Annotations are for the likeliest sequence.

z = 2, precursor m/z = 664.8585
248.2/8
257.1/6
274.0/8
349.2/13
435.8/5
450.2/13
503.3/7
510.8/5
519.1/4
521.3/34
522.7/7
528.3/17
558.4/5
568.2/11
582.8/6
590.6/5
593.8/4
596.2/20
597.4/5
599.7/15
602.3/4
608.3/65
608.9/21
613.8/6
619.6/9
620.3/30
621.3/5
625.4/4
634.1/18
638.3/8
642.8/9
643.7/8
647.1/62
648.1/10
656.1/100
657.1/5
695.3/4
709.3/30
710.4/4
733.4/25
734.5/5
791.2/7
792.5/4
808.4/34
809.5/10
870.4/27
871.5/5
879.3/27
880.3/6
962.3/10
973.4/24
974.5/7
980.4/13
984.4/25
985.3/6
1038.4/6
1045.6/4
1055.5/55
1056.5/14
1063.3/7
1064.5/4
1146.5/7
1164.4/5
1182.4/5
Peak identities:
248.2,y2 +TK
349.2,y3 +T
450.2,y4 +T
521.3,y5 +A
620.3,y6 +V
733.4,y7 +L
870.4,y8 +H
435.8,y8++
984.4,y9 +N
1055.5,y10 +A
528.3,y10++
608.3,y11++ +C[Carbamidomethyl]
274.0,b2 +IC[Carbamidomethyl]
596.2,b5 +ANH
709.3,b6 +L
808.4,b7 +V
879.3,b8 +A
980.4,b9 +T
1182.4,b11 +TT
503.3,y5-H2O
602.3,y6-H2O
1038.4,y10-NH3
791.2,b7-NH3
1164.4,b11-H2O
568.2,a5
656.1,parent-H2O++
597.4,b5 13C
621.3,y6 13C
710.4,b6 13C
734.5,y7 13C
809.5,b7 13C
871.5,y8 13C
880.3,b8 13C
985.3,y9 13C
1056.5,y10 13C
Possible sequences:
- IC[Carbamidomethyl]ANHLVATTTK (prob. 0.99)
Modifications: carbamidomethylation on C2
Chemical formula: C56H97N17O18S
Explained intensity: 70%
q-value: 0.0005
Organism: Oryza sativa
Residues the ladder does not order: none

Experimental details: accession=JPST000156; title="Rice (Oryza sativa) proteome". Sample origin: Oryza sativa. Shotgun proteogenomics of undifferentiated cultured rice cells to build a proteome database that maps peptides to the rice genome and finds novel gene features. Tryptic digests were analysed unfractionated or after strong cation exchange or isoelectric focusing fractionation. The sample: material: undifferentiated cultured cells; extract: tryptic digest; fraction: IEF fraction 5. The digest was prepared with trypsin. Recorded on LTQ Orbitrap. Fragment tolerance: 0.5 m/z.